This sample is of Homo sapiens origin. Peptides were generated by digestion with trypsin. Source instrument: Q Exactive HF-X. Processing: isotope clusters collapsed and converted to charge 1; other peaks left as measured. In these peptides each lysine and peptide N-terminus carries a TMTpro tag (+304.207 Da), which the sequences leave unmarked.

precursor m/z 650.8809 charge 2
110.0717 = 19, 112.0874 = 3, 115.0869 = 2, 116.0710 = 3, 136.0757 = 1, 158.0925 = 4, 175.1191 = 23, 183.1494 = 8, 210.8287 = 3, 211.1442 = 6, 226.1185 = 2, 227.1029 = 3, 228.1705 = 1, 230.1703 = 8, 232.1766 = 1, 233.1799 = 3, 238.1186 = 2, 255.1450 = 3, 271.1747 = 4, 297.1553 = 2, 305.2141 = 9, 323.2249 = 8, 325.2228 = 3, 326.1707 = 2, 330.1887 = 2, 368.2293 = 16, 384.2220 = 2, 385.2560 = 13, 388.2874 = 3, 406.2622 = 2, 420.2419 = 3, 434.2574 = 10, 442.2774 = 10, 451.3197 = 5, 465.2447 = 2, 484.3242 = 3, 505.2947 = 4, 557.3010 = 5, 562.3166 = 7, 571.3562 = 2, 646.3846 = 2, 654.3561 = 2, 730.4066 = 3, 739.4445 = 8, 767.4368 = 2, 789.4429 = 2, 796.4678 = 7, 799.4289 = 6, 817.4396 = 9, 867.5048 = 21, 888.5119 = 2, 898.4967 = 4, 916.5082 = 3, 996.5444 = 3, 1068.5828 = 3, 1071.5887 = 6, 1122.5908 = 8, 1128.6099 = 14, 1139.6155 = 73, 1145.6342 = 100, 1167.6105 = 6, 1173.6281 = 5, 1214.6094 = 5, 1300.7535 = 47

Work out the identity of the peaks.
175.12  y1
385.26  y3
484.32  y4
571.36  y5
739.44  y7
796.47  y8
867.50  y9
434.26  b1
505.29  b2
562.32  b3
730.41  b5
817.44  b6
916.51  b7
158.09  y1-NH3
271.17  y2-NH3
368.23  y3-NH3
799.43  b6-H2O
898.50  b7-H2O
406.26  a1
789.44  a6
888.51  a7
1300.75  precursor
226.12  internal AGP
297.16  internal AGPA
112.09  imm(R-NH3)
305.21  intact tag

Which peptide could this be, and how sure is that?
Q[Deamidated]AGPASVPLR
Est. probability: 99%
Alternatives: none close

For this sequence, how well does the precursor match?
The calculated m/z is 650.8808, so the error is +0.1 ppm.

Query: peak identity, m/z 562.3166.
What appears at m/z 562.3166 is b3, namely the first 3 residues (QAG), charge 1+.

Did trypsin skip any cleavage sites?
Zero.